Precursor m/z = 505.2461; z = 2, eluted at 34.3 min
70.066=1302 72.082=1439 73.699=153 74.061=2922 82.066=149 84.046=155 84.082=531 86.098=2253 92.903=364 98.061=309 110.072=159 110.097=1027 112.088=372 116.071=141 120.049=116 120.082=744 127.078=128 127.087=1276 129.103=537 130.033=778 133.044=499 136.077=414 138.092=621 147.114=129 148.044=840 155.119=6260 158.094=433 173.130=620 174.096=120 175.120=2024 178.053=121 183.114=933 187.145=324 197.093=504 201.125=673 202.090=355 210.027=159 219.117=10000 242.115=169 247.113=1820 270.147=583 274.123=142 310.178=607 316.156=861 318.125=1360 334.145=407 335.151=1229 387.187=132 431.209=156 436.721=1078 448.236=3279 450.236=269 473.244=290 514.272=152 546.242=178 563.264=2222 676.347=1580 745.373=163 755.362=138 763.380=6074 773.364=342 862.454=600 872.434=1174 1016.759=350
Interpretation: M[Oxidation]VSLDIC[Carbamidomethyl]R
Match probability: 99%
Modifications: oxidation on M1 and carbamidomethylation on C7; Chemical formula: C40H72N12O14S2; Intensity explained: 60%; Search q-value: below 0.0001; Protein: Probable ATP-dependent RNA helicase DDX41 (DDX41, Q9UJV9); Residues: 332-339; Protein's organism: Homo sapiens; Residues the ladder does not order: none
Labelled peaks: 175.120 [y1]; 335.151 [y2]; 448.236 [y3]; 563.264 [y4]; 676.347 [y5]; 763.380 [y6]; 862.454 [y7]; 247.113 [b2]; 334.145 [b3]; 158.094 [y1-17]; 318.125 [y2-17]; 431.209 [y3-17]; 546.242 [y4-17]; 745.373 [y6-18]; 183.114 [b2-64]; 270.147 [b3-64]; 120.049 [a1]; 219.117 [a2]; 473.244 [prec-64(2+)]; 173.130 [internal SL-28]; 201.125 [internal SL]; 274.123 [internal IC[Carbamidomethyl]]; 72.082 [immonium V]; 86.098 [immonium L/I]; 112.088 [immonium R-17]; 133.044 [immonium C(cam)]

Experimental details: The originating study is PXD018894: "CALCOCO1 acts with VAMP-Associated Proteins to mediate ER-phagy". The material is from Homo sapiens. Sample conditions: strain: Flp-In T-REx HEK293; material: cell lysate; genotype: stable expression of EGFP-CALCOCO1; treatment: bait: EGFP-CALCOCO1; extract: GFP immunoprecipitate. Protein digestion was performed with trypsin. Spectra were recorded on Q Exactive using HCD fragmentation.